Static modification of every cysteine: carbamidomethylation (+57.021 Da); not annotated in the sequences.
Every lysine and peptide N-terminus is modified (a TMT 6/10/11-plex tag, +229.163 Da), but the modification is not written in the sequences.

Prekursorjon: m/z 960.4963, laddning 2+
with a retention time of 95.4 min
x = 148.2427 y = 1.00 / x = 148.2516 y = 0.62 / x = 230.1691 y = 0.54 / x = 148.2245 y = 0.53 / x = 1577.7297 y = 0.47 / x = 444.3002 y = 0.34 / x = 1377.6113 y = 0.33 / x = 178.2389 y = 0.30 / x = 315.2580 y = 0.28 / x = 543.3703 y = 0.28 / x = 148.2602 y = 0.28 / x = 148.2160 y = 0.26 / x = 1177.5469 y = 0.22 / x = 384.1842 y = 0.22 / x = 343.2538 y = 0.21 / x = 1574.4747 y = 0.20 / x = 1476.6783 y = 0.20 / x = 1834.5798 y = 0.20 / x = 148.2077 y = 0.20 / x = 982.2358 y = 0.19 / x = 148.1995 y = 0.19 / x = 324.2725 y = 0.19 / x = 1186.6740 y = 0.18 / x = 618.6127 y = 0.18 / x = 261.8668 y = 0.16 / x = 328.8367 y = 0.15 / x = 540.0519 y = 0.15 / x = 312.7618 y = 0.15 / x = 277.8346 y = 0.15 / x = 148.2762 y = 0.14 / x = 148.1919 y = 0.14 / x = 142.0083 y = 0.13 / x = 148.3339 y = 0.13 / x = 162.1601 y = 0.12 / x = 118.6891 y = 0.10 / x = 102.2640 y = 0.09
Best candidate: ITVAEQNCVFQPER
Assignment confidence: good, 90%
Modifications: only the fixed ones
Elemental formula: C80[13C]4H135N22[15N]O26S
Precursor error: +0.3 ppm
Bonds covered: 4 of 13
From protein: Sema domain-containing protein (UBA7, A0ABI7ZKW7)
Protein's organism: Felis catus
Observed mass: 1918.978 Da
Residues whose order the peaks leave open: A4-E5, Q6-R14
Ion assignments: 230.1691 intact tag, 315.2580 a1, 343.2538 b1, 384.1842 y3-NH3, 444.3002 b2, 543.3703 b3, 1177.5469 y9, 1377.6113 y11, 1476.6783 y12, 1577.7297 y13

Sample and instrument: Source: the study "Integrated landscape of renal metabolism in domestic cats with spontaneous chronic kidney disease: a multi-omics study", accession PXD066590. Species sampled: Felis catus. Conditions of this sample: material: kidney cortex. The digestion used trypsin. Mass spectrometer: Orbitrap Fusion Lumos.